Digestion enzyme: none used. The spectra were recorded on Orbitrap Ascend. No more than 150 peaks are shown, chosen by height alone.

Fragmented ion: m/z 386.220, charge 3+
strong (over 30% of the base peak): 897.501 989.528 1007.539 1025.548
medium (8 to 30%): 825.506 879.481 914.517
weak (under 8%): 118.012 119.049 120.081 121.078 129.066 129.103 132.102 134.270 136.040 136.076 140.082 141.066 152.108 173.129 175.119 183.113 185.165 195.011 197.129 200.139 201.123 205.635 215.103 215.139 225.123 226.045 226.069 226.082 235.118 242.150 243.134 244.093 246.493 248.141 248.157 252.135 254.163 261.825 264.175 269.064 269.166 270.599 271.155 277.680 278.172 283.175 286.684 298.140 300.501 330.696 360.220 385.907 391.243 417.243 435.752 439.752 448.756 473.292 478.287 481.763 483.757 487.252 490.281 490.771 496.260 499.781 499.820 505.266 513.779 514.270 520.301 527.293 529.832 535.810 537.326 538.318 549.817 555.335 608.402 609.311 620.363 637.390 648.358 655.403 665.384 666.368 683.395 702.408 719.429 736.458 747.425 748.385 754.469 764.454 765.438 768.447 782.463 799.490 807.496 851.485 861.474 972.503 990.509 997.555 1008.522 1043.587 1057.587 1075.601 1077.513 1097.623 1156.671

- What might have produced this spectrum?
  ELRRQVDQL (very strong, 99%)

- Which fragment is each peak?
  y1 at 132.102 | int(VD) at 215.103 | a2 at 215.139 | b2-18 at 225.123 | y2-18 at 242.150 | b2 at 243.134 | int(DQ) at 244.093 | b4-18^2+ at 269.166 | b4^2+ at 278.172 | y7-18^2+ at 448.756 | b4-18 at 537.326 | b4 at 555.335 | a5 at 655.403 | b5-18 at 665.384 | b5-17 at 666.368 | b5 at 683.395 | a6 at 754.469 | b6-18 at 764.454 | b6-17 at 765.438 | b6 at 782.463 | b7-18 at 879.481 | y7 at 914.517 | a8 at 997.555 | b8-18 at 1007.539 | b8-17 at 1008.522 | b8 at 1025.548

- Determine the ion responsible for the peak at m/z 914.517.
  m/z 914.517 represents y7, namely the last 7 residues (RRQVDQL), charge 1+.

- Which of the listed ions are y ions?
  y1 and y7.

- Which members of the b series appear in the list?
  b2, b4, b5, b6 and b8.

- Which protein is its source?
  Vimentin (VIM, P08670), residues 156 to 164.